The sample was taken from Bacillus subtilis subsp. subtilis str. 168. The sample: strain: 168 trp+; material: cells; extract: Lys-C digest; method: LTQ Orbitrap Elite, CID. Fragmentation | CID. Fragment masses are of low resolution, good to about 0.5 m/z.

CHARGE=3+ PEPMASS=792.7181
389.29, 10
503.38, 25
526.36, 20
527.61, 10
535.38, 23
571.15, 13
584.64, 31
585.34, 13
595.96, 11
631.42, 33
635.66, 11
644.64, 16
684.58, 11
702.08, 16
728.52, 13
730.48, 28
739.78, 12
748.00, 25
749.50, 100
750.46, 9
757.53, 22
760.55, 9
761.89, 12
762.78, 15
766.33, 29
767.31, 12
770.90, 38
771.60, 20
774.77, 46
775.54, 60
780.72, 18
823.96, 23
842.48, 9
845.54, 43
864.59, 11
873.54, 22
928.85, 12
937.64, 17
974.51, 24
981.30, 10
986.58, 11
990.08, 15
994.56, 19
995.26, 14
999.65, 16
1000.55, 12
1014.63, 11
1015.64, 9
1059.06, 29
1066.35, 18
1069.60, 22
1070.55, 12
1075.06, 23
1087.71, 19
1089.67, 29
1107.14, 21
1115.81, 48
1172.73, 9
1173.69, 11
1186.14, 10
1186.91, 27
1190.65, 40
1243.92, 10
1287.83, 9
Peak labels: b20(2+) 1115.81, y7 845.54, y10 1190.65, y5 631.42, b19(2+) 1059.06, y9 1089.67, y6 730.48, y4 503.38, y8 974.51, y19(2+) 1075.06, b15(2+) 823.96, b10-H2O(2+) 535.38, b16(2+) 873.54, b10-H2O 1069.60, b14-H2O(2+) 757.53, b10 1087.71, b18(2+) 994.56, b17(2+) 937.64, b12(2+) 644.64, b13(2+) 702.08, y17(2+) 990.08, b10-H2O+i 1070.55, b16-H2O(2+) 864.59, b9 986.58, y10(2+) 595.96, y3 389.29
ID: (cam)-GLGIEKDDTTVTDEDVQNELK - 60%; another sequence or form - 40%